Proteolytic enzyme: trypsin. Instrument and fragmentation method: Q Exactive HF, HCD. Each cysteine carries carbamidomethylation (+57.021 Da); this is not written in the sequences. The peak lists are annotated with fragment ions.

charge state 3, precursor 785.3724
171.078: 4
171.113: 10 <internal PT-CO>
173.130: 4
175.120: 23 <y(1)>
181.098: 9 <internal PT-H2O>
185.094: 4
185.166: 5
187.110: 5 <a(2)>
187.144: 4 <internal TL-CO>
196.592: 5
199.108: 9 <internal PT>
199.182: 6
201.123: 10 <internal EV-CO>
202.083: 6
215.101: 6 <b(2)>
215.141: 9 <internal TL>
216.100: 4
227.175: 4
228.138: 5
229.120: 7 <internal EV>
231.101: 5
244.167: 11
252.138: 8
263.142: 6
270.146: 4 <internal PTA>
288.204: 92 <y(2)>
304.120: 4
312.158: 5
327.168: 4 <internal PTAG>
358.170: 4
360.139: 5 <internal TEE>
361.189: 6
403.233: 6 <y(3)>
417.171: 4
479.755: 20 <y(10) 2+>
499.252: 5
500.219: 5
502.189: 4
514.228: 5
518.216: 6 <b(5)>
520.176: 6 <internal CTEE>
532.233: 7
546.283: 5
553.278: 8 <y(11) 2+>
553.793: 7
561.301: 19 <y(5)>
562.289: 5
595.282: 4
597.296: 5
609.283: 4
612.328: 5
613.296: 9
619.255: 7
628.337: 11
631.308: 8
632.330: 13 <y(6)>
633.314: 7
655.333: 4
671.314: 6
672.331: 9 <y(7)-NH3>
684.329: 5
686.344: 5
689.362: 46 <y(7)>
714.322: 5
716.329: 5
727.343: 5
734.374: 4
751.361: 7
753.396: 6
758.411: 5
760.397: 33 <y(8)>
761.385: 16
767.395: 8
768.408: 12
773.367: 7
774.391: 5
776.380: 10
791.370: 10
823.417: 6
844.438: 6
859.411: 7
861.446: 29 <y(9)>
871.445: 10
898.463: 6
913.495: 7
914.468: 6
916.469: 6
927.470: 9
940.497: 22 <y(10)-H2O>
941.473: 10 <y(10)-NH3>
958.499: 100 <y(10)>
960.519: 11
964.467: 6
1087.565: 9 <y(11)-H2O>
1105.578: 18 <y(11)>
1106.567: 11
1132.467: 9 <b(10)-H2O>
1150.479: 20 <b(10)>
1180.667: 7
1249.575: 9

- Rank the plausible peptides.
  VDSDTLCTEEVFPTAGAGTDLR
Certainty: very strong

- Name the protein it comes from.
  NADH-ubiquinone oxidoreductase 75 kDa subunit, mitochondrial (NDUFS1, P28331), residues 361 to 382.

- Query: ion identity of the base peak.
  The peak at m/z 958.499 belongs to y(10), i.e. the last 10 residues (PTAGAGTDLR), charge 1+.

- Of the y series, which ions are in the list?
  y1, y2, y3, y5, y6, y7, y8, y9, y10 and y11.